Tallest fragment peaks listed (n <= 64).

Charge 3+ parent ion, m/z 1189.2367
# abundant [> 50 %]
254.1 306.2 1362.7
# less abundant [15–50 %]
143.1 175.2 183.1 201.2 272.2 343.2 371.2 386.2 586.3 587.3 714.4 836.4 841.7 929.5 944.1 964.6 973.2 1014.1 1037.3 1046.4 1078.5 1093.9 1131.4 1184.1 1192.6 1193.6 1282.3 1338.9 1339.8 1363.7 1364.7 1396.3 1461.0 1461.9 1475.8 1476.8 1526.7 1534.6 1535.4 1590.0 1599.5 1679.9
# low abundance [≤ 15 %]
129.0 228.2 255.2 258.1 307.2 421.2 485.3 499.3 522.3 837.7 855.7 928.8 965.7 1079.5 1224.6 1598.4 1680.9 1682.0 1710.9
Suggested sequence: LSAVQFMLNNHTSEHFSFLGINNQSNLTDMR
ID confidence: very strong
Formula: C154H237N45O49S2
Calculated mass: 3564.6878 Da
Backbone bonds with an ion: 17 of 30
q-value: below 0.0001
Protein: Exportin-7 (XPO7, Q9UIA9)
Residues: 633-663
Species: Homo sapiens
Precursor neutral mass: 3564.688 Da
Fragment ions:
175.2  y1
183.1  b2-H2O
201.2  b2
254.1  b3-H2O
272.2  b3
306.2  y2
343.2  a4
371.2  b4
421.2  y3
499.3  b5
522.3  y4
836.4  y7
855.7  y15²⁺ or b15²⁺
928.8  b16²⁺ or y16²⁺
964.6  y8
965.7  y8 iso1
1046.4  b18²⁺
1078.5  y9
1079.5  y9 iso1
1131.4  b30³⁺ or b20²⁺
1192.6  y10
1193.6  y10 iso1
1224.6  y21²⁺
1338.9  y23²⁺
1362.7  y12
1363.7  y12 iso1
1461.0  y25²⁺
1475.8  y13
1476.8  y13 iso1
1534.6  y26²⁺
1598.4  y27²⁺

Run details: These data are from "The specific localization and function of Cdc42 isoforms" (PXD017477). The sample was obtained from Homo sapiens. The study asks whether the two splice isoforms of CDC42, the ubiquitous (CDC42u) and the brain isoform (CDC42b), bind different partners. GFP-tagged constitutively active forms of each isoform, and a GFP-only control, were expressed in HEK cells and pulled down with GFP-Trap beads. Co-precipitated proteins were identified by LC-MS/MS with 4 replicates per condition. Sample conditions: strain: HEK; material: cell lysate; extract: GFP-Trap immunoprecipitation, on-bead trypsin/LysC digest; time: 2 days after transfection. Digestion was done with trypsin. Spectra were acquired by HCD fragmentation; the instrument was Orbitrap Fusion. Fragments were measured at unit resolution, so match them within 0.5 m/z.